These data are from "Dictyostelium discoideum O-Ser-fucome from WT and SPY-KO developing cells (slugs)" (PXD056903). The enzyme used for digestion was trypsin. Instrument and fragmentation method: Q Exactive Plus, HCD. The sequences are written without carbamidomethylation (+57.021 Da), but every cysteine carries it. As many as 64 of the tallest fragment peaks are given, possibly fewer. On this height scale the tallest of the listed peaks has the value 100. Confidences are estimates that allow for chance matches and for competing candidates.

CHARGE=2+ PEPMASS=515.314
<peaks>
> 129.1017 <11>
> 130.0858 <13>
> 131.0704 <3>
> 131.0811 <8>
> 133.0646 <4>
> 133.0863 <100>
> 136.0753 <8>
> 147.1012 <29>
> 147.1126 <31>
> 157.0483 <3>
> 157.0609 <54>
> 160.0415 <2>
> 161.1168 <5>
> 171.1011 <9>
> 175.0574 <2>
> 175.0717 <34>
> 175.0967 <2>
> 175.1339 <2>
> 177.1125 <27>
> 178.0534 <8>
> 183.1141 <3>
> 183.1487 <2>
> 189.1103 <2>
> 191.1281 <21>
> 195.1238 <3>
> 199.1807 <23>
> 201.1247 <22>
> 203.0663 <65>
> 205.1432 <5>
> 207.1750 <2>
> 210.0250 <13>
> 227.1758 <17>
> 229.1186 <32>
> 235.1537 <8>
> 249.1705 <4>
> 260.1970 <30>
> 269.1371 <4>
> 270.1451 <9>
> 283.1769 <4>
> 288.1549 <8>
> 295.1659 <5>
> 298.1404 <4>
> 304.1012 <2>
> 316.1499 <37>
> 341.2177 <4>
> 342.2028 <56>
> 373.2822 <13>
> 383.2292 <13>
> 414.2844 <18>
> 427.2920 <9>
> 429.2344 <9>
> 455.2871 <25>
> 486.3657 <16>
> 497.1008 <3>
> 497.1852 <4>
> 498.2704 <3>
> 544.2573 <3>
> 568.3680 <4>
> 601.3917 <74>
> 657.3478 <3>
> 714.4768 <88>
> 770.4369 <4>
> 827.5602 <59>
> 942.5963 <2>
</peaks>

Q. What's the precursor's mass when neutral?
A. The value is 1028.613 Da, the product of (m/z − 1.00728) and 2.

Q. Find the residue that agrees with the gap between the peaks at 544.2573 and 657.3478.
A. The spacing of 113.0905 matches leucine or isoleucine (L/I), whose residue mass is 113.0841.

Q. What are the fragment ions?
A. 129.1017 y1-H2O, 130.0858 y1-NH3, 147.1126 y1, 175.0717 a2, 199.1807 internal-LL-CO, 201.1247 internal-DL-CO, 203.0663 b2, 227.1758 internal-LL, 229.1186 internal-DL, 260.1970 y2, 288.1549 a3, 298.1404 b3-H2O, 316.1499 b3, 342.2028 internal-DLL, 373.2822 y3, 414.2844 y7²⁺, 429.2344 b4, 455.2871 internal-LLDL, 486.3657 y4, 544.2573 b5, 601.3917 y5, 657.3478 b6, 714.4768 y6, 770.4369 b7, 827.5602 y7, 942.5963 y8

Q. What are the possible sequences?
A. SDLLDLLIK
Probability: 99%
Also possible: nothing close

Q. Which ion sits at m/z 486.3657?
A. Ion: y4. m/z: 486.3657. Corresponds to the last 4 residues (LLIK), charge 1+.

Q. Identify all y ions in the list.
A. y1, y2, y3, y4, y5, y6, y7 and y8.

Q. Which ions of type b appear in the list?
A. b2, b3, b4, b5, b6 and b7.